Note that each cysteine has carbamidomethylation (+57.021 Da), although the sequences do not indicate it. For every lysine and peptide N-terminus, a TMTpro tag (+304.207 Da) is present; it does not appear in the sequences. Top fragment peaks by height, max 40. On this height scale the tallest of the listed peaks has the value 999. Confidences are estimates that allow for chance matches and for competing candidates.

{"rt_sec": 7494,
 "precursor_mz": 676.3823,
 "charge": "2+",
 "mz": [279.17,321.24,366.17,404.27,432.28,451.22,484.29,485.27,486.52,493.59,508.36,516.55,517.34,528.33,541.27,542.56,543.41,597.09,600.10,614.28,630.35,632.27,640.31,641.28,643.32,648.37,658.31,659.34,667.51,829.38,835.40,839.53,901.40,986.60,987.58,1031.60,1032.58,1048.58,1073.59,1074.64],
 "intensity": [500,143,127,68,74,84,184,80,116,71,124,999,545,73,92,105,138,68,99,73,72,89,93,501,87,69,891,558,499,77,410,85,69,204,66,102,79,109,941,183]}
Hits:
1. VIPPGAFSPY	99%
PTMs: only the fixed ones
Formula: C60[13C]7H99N11[15N]2O16
Calculated mass: 1350.7508 Da
Bond coverage: 7 of 9
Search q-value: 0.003
Cleavage: one end was not made by the enzyme
Order not fixed by the main ion series: G5-A6, P9-Y10
Peaks accounted for: 1073.59 is b8, 641.28 is y6, 279.17 is y2, 667.51 is precursor-H2O²⁺, 835.40 is y8, 986.60 is b7, 1074.64 is b8 isotope, 366.17 is y3, 839.53 is b6, 614.28 is b3, 404.27 is b1, 987.58 is b7 isotope

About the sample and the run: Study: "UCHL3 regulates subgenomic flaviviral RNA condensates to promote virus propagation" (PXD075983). Organism(s): Homo sapiens. Sample conditions: strain: HEK293; material: streptavidin pulldown of cell lysate; extract: biotinylated proteins (BASU proximity labelling, streptavidin enrichment); mixed conditions: ZIKV sfRNA-BoxB or control RNA motif, Zika virus or mock infection. Enzyme used for proteolysis: trypsin. Run on Q Exactive HF, fragmented with CID. Fragment m/z values are accurate only to about 0.5.